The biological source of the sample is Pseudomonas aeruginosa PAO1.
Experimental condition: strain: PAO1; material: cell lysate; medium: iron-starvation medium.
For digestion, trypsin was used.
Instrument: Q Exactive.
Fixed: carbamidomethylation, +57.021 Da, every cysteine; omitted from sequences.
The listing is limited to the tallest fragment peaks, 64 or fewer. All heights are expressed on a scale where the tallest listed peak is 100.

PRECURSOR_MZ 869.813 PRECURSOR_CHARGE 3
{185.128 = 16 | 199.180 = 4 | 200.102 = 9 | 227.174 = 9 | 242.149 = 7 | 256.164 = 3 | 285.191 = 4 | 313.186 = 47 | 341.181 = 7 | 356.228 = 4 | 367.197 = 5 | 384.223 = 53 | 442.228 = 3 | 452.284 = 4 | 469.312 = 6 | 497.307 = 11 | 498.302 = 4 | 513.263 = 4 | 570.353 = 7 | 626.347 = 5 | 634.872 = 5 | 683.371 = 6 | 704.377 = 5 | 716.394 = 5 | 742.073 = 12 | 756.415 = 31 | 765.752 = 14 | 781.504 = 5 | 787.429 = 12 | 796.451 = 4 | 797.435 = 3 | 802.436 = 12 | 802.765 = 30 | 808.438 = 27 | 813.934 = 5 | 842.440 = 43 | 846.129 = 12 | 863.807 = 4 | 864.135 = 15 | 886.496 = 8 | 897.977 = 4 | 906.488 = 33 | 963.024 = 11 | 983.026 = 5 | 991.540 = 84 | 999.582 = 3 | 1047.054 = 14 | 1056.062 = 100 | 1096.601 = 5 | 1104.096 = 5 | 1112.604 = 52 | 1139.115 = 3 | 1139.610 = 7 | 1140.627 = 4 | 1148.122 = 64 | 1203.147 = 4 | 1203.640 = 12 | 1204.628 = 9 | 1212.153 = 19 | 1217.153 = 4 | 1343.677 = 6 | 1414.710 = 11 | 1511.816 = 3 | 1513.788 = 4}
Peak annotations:
570.353 → y10++
634.872 → y11++
1511.816 → y13
756.415 → y13++
813.934 → y14++
842.440 → y15++
906.488 → y16++
963.024 → y17++
991.540 → y18++
1056.062 → y19++
1112.604 → y20++
1148.122 → y21++
765.752 → y21+++
1212.153 → y22++
808.438 → y22+++
846.129 → y23+++
185.128 → b2
313.186 → b3
384.223 → b4
497.307 → b5
626.347 → b6
683.371 → b7
796.451 → b8
1096.601 → b11
1139.115 → b22++
1217.153 → b23++
781.504 → y7-NH3
897.977 → y16-NH3++
983.026 → y18-NH3++
1047.054 → y19-H2O++
1104.096 → y20-NH3++
1139.610 → y21-NH3++
1203.147 → y22-H2O++
1203.640 → y22-NH3++
367.197 → b4-NH3
285.191 → a3
356.228 → a4
469.312 → a5
863.807 → prec-H2O+++
864.135 → prec-NH3+++
199.180 → int. LL-CO
200.102 → int. QA
227.174 → int. LL
242.149 → int. LQ
442.228 → int. QAIE
Likeliest peptide: ALQAIEGLKGDNEEQNVGIALLRR [high, 99%]
Calculated monoisotopic mass: 2606.4140 Da | Backbone bonds with an ion: 15 of 23 | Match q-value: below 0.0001 | Source protein: Chaperonin GroEL (groEL, P30718) | Taxon: Pseudomonas aeruginosa | Stretches of unproven order: N12-E13, Q15-L22